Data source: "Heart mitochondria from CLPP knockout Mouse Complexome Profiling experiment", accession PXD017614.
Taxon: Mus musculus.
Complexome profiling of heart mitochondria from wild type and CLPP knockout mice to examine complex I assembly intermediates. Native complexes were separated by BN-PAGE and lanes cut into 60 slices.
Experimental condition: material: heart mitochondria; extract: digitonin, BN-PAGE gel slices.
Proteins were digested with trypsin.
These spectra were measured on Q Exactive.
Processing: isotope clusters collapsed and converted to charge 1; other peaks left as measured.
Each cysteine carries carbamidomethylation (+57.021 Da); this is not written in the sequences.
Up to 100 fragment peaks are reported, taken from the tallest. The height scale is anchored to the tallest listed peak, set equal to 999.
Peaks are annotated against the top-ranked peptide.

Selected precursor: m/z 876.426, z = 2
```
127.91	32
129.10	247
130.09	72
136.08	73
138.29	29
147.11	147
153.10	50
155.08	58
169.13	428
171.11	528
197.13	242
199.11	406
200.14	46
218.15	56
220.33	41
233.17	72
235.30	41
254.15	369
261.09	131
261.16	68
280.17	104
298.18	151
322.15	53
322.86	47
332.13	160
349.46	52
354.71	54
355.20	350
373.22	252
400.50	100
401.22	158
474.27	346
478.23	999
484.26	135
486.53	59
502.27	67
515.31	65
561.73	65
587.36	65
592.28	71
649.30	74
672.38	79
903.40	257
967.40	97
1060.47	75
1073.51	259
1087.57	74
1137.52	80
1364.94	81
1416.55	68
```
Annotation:
y4: 478.23
a2: 171.11
int(PV-CO): 169.13
b2: 199.11
int(PVG): 254.15
b4: 355.20
a5: 474.27
y11-CH4SO: 1073.51
y9-CH4SO: 903.40
y1-H2O: 129.10
int(PV): 197.13
int(PM(diox)A): 332.13
int(PVGF): 401.22
b3: 298.18
y1: 147.11
b5-H2O: 484.26
int(PM(diox)): 261.09
b3-H2O: 280.17
y9: 967.40
y11: 1137.52
b7: 672.38
y6: 649.30
int(FI-CO): 233.17
y1-NH3: 130.09
y5: 592.28
int(FI): 261.16
b5: 502.27
y2: 218.15
y2-H2O: 200.14
Sequence: TPVGFIGLGNM(ox)GNPM(diox)AK
Assignment confidence: 0.85
Mods: oxidation on M11 and dioxidation on M15
Formula: C75H122N20O24S2
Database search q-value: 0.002
Organism: Mus musculus
Precursor neutral mass: 1750.837 Da
Order taken from the database: T1-P2, G9-M11, P14-M15